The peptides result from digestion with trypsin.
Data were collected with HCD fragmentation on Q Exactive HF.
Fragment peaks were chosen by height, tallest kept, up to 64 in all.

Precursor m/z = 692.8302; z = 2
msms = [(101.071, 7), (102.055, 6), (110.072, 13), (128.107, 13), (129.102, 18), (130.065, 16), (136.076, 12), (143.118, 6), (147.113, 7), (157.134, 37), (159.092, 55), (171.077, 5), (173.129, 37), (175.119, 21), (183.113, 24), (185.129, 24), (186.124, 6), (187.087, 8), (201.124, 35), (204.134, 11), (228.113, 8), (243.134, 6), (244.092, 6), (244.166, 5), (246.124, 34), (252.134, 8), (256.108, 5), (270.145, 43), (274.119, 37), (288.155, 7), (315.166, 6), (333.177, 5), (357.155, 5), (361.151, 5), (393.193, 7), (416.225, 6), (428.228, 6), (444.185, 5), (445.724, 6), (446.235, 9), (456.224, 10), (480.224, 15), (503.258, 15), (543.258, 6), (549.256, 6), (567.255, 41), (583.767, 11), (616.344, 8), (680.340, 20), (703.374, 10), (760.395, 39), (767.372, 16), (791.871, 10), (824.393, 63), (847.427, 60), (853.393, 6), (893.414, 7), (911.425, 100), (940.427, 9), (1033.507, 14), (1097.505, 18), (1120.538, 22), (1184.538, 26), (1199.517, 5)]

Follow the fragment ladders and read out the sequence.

The uncharged mass of the precursor at m/z 692.8302 (2+) is 1383.646 Da.

y series, C-terminal end first, starting from the mass of water plus a proton (19.018):
y1 175.119: +156.101 = R
y3 393.193: +218.074 = a gap, perhaps A + M(+15.99), or M + S
y4 480.224: +87.031 = S
y5 567.255: +87.031 = S
y6 680.340: +113.085 = L/I
y7 767.372: +87.032 = S
y8 824.393: +57.021 = G
y9 911.425: +87.032 = S
y10 1097.505: +186.080 = W
y11 1184.538: +87.033 = S
Subtract the last y ion from the whole peptide (MH+): 200.12 = a gap, perhaps L/I + S, or T + V

From the N-terminus, the b series, with one proton (1.007) as its origin:
b2 201.124: +200.117 = a gap, perhaps L/I + S, or T + V
b3 288.155: +87.031 = S

Reading, N- to C-terminus: <gap 200.117>SWSGSLSS<gap 218.074>R (unresolved stretches are given as masses). L = Leu or Ile.

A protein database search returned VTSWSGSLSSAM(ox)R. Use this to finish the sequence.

VT weighs 200.116, for the gap of 200.117.
AM(ox) weighs 218.073, for the gap of 218.074.
The whole peptide comes to 1383.645 Da, against 1383.646 measured.

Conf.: 0.99
Ions assigned:
- y9, 911.43
- y8, 824.39
- y9-CH4SO, 847.43
- imm. W, 159.09
- b3-H2O, 270.15
- y5, 567.26
- y8-CH4SO, 760.40
- internal-SW, 274.12
- a2, 173.13
- b2, 201.12
- internal-SW-CO, 246.12
- y11, 1184.54
- b2-H2O, 183.11
- y11-CH4SO, 1120.54
- y1, 175.12
- y6, 680.34
- y10, 1097.51
- y7, 767.37
- y4, 480.22
- y5-CH4SO, 503.26
- y10-CH4SO, 1033.51
- y11-H2O 2+, 583.77
- y7-CH4SO, 703.37
- y6-CH4SO, 616.34
- y9-H2O, 893.41
- y3, 393.19
- b3, 288.16
- y4-CH4SO, 416.23
- y10 2+, 549.26
- b5-H2O, 543.26
- internal-SWS, 361.15
- internal-SW-H2O, 256.11